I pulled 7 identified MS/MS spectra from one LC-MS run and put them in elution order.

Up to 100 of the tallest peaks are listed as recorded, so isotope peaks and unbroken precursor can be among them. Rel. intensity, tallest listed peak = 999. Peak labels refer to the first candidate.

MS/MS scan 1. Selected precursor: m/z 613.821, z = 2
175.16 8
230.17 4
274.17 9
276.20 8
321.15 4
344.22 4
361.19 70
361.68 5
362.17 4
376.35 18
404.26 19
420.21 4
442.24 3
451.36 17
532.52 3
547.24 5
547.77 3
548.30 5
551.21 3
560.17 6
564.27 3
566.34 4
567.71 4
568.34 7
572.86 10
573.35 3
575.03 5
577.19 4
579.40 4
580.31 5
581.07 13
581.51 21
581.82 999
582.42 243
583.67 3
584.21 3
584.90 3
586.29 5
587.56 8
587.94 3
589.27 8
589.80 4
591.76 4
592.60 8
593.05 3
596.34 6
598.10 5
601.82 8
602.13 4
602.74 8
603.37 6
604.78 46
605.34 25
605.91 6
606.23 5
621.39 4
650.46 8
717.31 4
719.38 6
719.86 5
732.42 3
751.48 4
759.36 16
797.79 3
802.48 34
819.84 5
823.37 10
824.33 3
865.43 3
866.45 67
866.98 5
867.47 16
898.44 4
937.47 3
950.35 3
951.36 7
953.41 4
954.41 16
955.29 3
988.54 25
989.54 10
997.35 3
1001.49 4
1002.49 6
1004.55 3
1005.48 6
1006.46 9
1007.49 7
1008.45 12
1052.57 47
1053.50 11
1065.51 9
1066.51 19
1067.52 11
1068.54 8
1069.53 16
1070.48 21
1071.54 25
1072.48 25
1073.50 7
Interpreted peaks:
361.19 → y3+
866.45 → b5+
1052.57 → b7+
604.78 → prec-H2O++
1053.50 → b7+ isotope
Putative IDs:
1. (tmtpro)-VM(ox)VTDADR (prob. 90%)

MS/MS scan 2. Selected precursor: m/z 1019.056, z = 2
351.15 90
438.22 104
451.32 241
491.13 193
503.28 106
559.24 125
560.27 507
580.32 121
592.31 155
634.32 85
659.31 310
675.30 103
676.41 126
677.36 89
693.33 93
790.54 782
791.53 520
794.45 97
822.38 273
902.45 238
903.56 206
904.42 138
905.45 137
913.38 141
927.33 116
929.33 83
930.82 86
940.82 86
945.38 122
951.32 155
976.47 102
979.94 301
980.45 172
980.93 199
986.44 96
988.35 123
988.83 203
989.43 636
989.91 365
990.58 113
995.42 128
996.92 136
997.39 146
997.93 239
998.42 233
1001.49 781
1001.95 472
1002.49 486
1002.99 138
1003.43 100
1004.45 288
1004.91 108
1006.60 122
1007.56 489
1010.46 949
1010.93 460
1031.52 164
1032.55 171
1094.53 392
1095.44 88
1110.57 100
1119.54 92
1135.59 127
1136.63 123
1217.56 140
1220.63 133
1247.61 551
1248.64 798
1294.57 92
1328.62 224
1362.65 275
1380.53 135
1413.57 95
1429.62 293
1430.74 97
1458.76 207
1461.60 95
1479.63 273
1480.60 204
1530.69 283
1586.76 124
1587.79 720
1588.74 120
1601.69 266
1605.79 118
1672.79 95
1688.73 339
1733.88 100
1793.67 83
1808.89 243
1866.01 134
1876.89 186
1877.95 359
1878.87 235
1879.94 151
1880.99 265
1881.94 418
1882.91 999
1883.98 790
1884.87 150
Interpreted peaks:
451.32 → y1+
580.32 → y2+
693.33 → y3+
790.54 → y4+
1006.60 → y6+
1135.59 → y7+
676.41 → b3+
902.45 → b5+
1031.52 → b6+
1247.61 → b8+
1586.76 → b11+
503.28 → b2-NH3+
659.31 → b3-NH3+
1010.46 → prec-H2O++
1010.93 → prec-NH3++
791.53 → y4+ isotope
Putative IDs:
1. (tmtpro)-SQRPEESEPLEK(tmtpro) (prob. 99%)

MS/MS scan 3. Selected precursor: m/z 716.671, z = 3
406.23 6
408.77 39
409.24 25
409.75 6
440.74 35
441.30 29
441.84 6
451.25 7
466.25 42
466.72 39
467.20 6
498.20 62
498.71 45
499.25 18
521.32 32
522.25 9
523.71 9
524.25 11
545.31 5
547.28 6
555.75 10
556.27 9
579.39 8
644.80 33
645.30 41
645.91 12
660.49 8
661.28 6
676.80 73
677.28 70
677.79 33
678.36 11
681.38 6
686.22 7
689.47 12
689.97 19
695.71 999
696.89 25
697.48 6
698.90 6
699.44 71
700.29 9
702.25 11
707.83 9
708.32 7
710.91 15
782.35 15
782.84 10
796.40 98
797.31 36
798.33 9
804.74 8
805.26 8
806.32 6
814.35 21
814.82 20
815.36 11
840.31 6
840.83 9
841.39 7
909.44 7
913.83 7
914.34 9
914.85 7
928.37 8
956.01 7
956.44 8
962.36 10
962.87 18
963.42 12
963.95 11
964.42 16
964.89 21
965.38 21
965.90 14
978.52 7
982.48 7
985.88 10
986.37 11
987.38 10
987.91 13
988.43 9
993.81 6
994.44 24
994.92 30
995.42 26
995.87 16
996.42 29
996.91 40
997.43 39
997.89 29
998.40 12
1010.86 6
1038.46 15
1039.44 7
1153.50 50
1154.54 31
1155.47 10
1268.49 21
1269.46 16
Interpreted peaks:
440.74 → y7++
995.42 → y8+
498.20 → y8++
676.80 → y11++
814.35 → y13++
521.32 → b2+
796.40 → b4+
1153.50 → b7+
1268.49 → b8+
522.25 → b2+ isotope
797.31 → b4+ isotope
1154.54 → b7+ isotope
1269.46 → b8+ isotope
Putative IDs:
1. (tmtpro)-TDC(cam)DIEDDRLAAM(ox)FR (prob. 90%)

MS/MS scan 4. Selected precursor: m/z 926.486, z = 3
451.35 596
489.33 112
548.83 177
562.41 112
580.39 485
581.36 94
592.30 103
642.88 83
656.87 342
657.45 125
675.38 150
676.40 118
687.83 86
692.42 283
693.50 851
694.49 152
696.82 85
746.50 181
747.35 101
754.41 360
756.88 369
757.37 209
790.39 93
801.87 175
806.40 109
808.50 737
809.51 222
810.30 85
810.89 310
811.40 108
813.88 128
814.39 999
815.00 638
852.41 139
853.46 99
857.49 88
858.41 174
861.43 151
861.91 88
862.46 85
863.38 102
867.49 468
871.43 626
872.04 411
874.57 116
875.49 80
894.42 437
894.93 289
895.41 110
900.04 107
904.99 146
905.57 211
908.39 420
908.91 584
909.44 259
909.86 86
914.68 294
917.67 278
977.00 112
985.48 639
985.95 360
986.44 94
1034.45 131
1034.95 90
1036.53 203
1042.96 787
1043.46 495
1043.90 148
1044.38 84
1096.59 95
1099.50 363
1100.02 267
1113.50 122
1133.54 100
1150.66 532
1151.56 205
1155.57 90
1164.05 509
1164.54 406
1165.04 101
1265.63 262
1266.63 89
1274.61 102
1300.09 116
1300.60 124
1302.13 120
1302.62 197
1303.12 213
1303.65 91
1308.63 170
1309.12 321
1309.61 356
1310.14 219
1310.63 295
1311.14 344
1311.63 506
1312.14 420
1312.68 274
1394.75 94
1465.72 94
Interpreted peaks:
451.35 → y1+
580.39 → y2+
693.50 → y3+
808.50 → y4+
1036.53 → y6+
1150.66 → y7+
1265.63 → y8+
1394.75 → y9+
1465.72 → y10+
1096.59 → b4+
548.83 → b4++
656.87 → b6++
692.42 → b7++
756.88 → b8++
814.39 → b9++
871.43 → b10++
985.48 → b12++
1042.96 → b13++
1099.50 → b14++
1164.05 → b15++
562.41 → y2-H2O+
581.36 → y2+ isotope
694.49 → y3+ isotope
809.51 → y4+ isotope
1151.56 → y7+ isotope
1266.63 → y8+ isotope
Putative IDs:
1. (tmtpro)-K(tmtpro)ETESEAEDNLDDLEK(tmtpro) (prob. 99%)

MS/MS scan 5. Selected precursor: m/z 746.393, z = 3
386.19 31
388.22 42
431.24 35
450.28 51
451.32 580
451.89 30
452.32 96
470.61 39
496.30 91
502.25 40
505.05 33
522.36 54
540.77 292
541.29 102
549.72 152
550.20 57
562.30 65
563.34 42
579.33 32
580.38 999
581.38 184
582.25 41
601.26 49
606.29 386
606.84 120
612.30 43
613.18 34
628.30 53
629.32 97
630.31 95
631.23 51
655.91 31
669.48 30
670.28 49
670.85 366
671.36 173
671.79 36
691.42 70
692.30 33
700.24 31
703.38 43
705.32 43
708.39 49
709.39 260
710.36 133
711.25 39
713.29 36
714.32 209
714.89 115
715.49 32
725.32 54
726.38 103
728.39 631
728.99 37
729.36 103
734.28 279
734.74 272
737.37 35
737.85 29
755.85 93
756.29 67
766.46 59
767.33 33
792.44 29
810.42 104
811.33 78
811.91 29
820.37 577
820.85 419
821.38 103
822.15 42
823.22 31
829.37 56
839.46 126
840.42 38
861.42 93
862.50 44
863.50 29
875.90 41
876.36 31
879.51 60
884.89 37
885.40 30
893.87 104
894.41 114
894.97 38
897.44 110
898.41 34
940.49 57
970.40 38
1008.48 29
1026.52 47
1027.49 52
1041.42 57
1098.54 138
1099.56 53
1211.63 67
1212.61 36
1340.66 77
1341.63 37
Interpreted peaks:
451.32 → y1+
580.38 → y2+
709.39 → y3+
810.42 → y4+
897.44 → y5+
1026.52 → y6+
726.38 → b3+
839.46 → b4+
940.49 → b5+
1027.49 → b6+
1098.54 → b7+
549.72 → b7++
1211.63 → b8+
1340.66 → b9+
670.85 → b9++
714.32 → b10++
893.87 → b13++
792.44 → y4-H2O+
879.51 → y5-H2O+
1008.48 → y6-H2O+
540.77 → b7-H2O++
820.37 → b12-H2O++
606.29 → b8++ or y8++
581.38 → y2+ isotope
710.36 → y3+ isotope
840.42 → b4+ isotope
898.41 → y5+ isotope
1099.56 → b7+ isotope
1212.61 → b8+ isotope
1341.63 → b9+ isotope
Putative IDs:
1. (tmtpro)-EEYITSALESTEEK(tmtpro) (prob. 99%)

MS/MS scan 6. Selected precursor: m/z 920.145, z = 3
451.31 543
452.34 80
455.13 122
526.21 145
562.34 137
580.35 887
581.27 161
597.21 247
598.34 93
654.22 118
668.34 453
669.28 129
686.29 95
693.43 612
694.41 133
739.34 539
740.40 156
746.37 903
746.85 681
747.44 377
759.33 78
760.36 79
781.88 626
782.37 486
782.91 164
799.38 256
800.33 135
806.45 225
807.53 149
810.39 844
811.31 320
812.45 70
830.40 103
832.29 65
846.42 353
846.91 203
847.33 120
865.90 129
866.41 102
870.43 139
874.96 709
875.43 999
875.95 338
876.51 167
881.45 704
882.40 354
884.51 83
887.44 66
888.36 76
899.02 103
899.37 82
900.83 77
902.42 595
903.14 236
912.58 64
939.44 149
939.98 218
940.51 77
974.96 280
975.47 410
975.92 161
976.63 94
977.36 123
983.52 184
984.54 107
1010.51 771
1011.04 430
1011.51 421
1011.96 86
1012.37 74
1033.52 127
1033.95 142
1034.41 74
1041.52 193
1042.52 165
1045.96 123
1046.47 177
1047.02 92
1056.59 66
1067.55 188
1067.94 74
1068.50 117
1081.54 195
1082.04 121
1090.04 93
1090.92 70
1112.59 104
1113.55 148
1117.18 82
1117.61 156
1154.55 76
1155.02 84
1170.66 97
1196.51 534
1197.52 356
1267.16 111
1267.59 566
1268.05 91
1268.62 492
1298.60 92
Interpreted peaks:
451.31 → y1+
580.35 → y2+
693.43 → y3+
806.45 → y4+
746.37 → y11++
846.42 → y13++
875.43 → y14++
939.98 → y15++
975.47 → y16++
1045.96 → y18++
1117.18 → y20++
455.13 → b6+
526.21 → b7+
597.21 → b8+
668.34 → b9+
739.34 → b10+
810.39 → b11+
881.45 → b12+
1067.55 → b14+
1196.51 → b15+
1267.59 → b16+
1033.95 → b24++
1090.04 → b25++
1155.02 → b26++
562.34 → y2-H2O+
1010.51 → b13+ or y17++
452.34 → y1+ isotope
581.27 → y2+ isotope
598.34 → b8+ isotope
669.28 → b9+ isotope
694.41 → y3+ isotope
740.40 → b10+ isotope
807.53 → y4+ isotope
811.31 → b11+ isotope
882.40 → b12+ isotope
1197.52 → b15+ isotope
Putative IDs:
1. (ac)-AAAAGAAAAAAAEGEAPAEM(ox)GALLLEK(tmtpro) (prob. 99%)

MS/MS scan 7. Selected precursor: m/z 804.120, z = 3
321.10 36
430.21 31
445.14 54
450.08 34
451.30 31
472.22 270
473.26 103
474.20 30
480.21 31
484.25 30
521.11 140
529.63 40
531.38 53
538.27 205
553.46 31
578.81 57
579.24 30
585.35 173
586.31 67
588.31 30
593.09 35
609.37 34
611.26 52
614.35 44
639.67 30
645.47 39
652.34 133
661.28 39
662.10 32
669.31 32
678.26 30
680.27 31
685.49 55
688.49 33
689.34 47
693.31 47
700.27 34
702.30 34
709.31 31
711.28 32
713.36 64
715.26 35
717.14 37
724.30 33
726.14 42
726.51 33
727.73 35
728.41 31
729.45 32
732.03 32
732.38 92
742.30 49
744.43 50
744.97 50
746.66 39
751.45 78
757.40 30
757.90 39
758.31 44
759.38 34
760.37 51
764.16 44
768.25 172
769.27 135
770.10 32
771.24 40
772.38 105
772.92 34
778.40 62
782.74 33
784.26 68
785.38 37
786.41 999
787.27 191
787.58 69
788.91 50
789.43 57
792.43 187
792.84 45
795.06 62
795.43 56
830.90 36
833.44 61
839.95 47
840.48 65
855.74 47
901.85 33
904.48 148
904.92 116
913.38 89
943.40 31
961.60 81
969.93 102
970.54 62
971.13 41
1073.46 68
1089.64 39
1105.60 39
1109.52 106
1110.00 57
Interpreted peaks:
472.22 → y4+
585.35 → y5+
732.38 → y6+
833.44 → y7+
1089.64 → y9+
531.38 → b2+
913.38 → b13++
969.93 → b14++
652.34 → b9-H2O++
904.48 → b13-H2O++
1109.52 → b17-H2O++
473.26 → y4+ isotope
586.31 → y5+ isotope
Putative IDs:
1. (tmtpro)-LLPVFAQTFQQTM(ox)LPSIR (prob. 90%)

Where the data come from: Organism: Homo sapiens. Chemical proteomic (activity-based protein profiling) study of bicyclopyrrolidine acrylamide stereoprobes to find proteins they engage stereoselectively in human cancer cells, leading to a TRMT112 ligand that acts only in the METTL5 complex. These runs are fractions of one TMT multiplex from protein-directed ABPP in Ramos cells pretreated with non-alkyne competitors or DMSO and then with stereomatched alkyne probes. Ramos cells treated with competitors (50 µM, 3 h) then alkyne probes (10 µM, 1 h); lysate click-conjugated to biotin-azide, streptavidin-enriched, on-bead trypsin digest, TMT labelled, fractionated; C18 nanoLC, Orbitrap MS3-based TMT quantification. The sample: strain: Ramos; material: cells; extract: streptavidin enrichment of probe-labelled proteins (protein-directed ABPP); method: TMT multiplex, MS3, Orbitrap; multiplexed conditions: DMSO or competitors FWG-1A, FWG-1B, FWG-2A, FWG-2B (50 µM, 3 h) followed by alkyne probes FWG-3A, FWG-3B, FWG-4A, FWG-4B (10 µM, 1 h); fraction: 04. Digestion: trypsin. These are CID spectra. Fragment masses are of low resolution, good to about 0.5 m/z.